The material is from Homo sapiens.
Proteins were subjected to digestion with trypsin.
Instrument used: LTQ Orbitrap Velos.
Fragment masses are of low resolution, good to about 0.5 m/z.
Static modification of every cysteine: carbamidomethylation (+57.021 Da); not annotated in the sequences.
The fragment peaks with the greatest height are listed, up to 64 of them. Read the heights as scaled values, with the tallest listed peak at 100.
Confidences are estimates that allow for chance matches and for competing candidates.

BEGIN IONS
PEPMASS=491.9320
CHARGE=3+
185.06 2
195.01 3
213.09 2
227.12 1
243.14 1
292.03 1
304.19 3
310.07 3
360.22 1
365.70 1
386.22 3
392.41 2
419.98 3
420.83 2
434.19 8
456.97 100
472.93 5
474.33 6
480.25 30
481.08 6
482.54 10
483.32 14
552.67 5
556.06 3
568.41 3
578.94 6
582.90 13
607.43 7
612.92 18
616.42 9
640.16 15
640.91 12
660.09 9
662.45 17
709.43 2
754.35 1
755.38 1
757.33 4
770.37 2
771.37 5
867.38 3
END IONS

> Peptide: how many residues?
12 residues.

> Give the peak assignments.
612.92,b10(2+)
662.45,b11(2+)
640.16,y10(2+)
582.90,y9(2+)
482.54,b8(2+)
434.19,b7(2+)
607.43,y5
310.07,b3
867.38,b7
195.01,b2
304.19,y5(2+)

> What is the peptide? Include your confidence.
GHDER[+6.0201]EHPFLVK[+4.0251]
Probability correct: 0.99

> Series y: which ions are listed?
y5, y9 and y10.

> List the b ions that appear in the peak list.
b2, b3, b7, b8, b10 and b11.

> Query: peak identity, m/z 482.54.
m/z 482.54 corresponds to b8(2+), i.e. the first 8 residues (GHDEREHP), charge 2+.